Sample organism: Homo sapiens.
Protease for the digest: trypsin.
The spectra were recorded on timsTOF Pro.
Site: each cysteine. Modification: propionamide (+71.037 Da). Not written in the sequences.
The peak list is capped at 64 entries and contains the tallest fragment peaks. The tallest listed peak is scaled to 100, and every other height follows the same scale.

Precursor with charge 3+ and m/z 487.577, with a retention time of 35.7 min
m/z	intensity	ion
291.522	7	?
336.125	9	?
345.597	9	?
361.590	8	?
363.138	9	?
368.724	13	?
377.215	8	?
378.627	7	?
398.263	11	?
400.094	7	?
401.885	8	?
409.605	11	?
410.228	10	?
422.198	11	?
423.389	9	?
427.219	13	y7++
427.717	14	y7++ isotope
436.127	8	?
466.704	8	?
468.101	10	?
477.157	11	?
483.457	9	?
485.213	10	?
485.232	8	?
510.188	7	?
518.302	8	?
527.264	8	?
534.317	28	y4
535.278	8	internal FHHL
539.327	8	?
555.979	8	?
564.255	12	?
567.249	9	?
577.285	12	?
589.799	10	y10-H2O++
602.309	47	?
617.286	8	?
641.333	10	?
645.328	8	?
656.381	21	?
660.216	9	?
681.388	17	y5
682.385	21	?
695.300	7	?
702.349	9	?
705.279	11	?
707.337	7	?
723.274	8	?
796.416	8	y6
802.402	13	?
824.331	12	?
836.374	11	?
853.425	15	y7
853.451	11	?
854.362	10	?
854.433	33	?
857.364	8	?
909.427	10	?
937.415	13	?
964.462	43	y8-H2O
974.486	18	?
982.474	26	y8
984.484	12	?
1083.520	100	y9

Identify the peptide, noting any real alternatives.
YTLTEGDFHHLK, probability 0.99

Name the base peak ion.
m/z 1083.520 represents y9, namely the last 9 residues (TEGDFHHLK), charge 1+.

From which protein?
Voltage-dependent calcium channel beta subunit-associated regulatory protein (CBARP, Q8N350), residues 153 to 164.